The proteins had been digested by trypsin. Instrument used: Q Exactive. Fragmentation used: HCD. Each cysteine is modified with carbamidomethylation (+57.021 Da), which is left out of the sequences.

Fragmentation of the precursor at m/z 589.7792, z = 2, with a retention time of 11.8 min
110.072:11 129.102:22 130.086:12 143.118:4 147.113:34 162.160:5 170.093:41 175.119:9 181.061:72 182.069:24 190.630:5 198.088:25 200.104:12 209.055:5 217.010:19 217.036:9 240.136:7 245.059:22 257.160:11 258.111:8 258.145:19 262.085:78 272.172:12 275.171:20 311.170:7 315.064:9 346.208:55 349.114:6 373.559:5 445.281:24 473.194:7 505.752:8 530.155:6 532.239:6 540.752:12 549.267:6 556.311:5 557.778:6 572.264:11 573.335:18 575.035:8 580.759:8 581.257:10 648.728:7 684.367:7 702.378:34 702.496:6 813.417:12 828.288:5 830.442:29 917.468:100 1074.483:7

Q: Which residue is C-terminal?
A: K, that is, lysine.

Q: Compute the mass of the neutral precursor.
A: With 1.00728 as the proton mass, (m/z − 1.00728) × 2 = 1177.544 Da.

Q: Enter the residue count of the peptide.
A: Residue count: 10.

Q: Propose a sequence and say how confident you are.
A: {"NM(ox)SQEQVAQK": "99%"}

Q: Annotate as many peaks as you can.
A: 129.10 y1-H2O; 130.09 y1-NH3; 147.11 y1; 198.09 b2-CH4SO; 200.10 int. AQ; 245.06 b2-NH3; 257.16 y2-H2O; 258.15 y2-NH3; 262.09 b2; 275.17 y2; 346.21 y3; 349.11 b3; 445.28 y4; 556.31 y5-NH3; 557.78 p-CH4SO 2+; 573.34 y5; 684.37 y6-H2O; 702.38 y6; 813.42 y7-NH3; 830.44 y7; 917.47 y8

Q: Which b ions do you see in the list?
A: b2 and b3.

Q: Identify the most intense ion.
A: m/z 917.468 is y8: the last 8 residues (SQEQVAQK), charge 1+.

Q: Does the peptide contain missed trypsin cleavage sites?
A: No missed sites.

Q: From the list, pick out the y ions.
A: y1, y2, y3, y4, y5, y6, y7 and y8.